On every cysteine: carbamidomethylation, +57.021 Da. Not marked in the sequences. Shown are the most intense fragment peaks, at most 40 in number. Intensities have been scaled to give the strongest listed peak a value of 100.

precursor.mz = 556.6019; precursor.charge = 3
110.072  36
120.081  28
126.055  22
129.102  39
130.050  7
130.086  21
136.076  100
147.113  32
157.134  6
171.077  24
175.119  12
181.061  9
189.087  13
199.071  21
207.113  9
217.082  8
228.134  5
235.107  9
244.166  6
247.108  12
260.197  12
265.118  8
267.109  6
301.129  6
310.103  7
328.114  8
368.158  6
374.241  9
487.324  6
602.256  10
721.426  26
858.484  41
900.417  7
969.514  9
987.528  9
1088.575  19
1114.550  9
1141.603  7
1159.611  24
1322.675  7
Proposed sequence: ESEYATEHYALNLK (very high, 99%)
Modifications: none | Elemental formula: C74H110N18O26 | Monoisotopic mass: 1666.7839 Da | Error: +0.0 ppm | Explained intensity: 76% | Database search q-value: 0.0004 | Source protein: Ets DNA-binding protein pokkuri (LOC118282056, A0A2H1VVT5) | Taxon: Spodoptera frugiperda | Measured neutral mass: 1666.784 Da | Order not shown by the fragments: E1-S2, Y9-A10
Annotated peaks: immonium H at 110.07, y1-18 at 129.10, y1-17 at 130.09, immonium Y at 136.08, y1 at 147.11, a2 at 189.09, b2-18 at 199.07, int. YA-28 at 207.11, b2 at 217.08, int. LN at 228.13, int. YA at 235.11, y4^2 at 244.17, y2 at 260.20, int. EH at 267.11, int. HY at 301.13, b3-18 at 328.11, int. TEH at 368.16, y3 at 374.24, y4 at 487.32, y6 at 721.43, y7 at 858.48, y8-18 at 969.51, y8 at 987.53, y9 at 1088.58, y10-18 at 1141.60, y10 at 1159.61, y11 at 1322.68

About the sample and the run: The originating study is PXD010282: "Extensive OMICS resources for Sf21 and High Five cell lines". Species listed for the study: Spodoptera frugiperda and Trichoplusia ni. Experimental condition: strain: Sf21; material: cells; extract: tryptic peptides, high pH reversed-phase prefractionated; method: MaxQuant Andromeda peak list, HCD FTMS. The proteins underwent trypsin digestion. Charge deconvolution was applied to those fragments whose charge was readable.